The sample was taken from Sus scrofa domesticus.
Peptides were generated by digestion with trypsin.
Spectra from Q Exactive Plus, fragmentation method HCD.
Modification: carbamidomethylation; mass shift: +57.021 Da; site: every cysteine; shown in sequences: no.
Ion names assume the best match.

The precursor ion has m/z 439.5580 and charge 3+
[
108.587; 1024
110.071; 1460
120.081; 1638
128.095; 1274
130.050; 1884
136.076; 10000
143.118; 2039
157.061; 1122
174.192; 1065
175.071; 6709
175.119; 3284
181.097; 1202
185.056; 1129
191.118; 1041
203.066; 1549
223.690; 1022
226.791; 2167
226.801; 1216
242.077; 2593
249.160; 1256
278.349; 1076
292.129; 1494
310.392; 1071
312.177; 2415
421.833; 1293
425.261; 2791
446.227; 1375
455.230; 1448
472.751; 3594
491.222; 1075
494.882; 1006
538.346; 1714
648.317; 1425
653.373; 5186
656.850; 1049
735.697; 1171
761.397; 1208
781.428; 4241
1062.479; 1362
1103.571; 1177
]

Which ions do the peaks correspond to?
y1 +R	175.119
y2 +H	312.177
y3 +L	425.261
y4 +L	538.346
y5 +D	653.373
y6 +Q	781.428
y7++ +Y	472.751
b2 +DS	203.066
b2-H2O	185.056
b3-H2O	242.077
a2	175.071
internal YQ	292.129
immonium H	110.071
immonium Y	136.076

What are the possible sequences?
{"DSGLYQDLLHR": "firm, 99%"}

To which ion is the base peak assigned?
m/z 136.076 is immonium Y: the immonium ion of tyrosine.

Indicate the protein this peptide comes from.
Phosphate transporter (A0A4X1U8Y3), residues 375 to 385; it is shared, with other genes numbering 10.